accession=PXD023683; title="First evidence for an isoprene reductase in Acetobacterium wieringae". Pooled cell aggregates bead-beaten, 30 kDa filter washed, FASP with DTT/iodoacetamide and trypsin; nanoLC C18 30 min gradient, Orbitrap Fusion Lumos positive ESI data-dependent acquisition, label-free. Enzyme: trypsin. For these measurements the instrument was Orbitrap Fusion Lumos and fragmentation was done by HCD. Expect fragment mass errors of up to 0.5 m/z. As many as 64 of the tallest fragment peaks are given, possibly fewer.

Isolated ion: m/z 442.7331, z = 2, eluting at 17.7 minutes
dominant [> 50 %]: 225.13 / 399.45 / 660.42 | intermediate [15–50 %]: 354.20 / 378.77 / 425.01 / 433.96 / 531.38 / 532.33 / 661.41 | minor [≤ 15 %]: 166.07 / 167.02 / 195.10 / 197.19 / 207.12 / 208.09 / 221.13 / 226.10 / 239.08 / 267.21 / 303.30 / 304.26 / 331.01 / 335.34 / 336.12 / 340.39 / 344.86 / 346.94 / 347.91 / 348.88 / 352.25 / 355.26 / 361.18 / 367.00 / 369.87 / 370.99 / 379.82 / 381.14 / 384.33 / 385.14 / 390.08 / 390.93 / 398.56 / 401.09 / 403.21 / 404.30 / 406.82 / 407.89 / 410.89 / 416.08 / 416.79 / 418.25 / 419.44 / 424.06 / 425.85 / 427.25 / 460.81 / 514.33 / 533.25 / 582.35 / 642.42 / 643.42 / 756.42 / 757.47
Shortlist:
  SHEIDRK (0.99)
Modified residues: none
Molecular formula: C36H61N13O13
Calculated monoisotopic mass: 883.4512 Da
Mass error: +0.5 ppm
Backbone bonds with an ion: 6 of 6
Fragment annotation: 660.42 = y5, 225.13 = b2, 399.45 = y6++, 661.41 = y5 isotope, 531.38 = y4, 354.20 = b3, 433.96 = prec-H2O++, 197.19 = a2, 642.42 = y5-H2O, 303.30 = y2, 208.09 = b2-NH3, 369.87 = b6++, 418.25 = y3, 514.33 = y4-NH3, 582.35 = b5, 207.12 = b2-H2O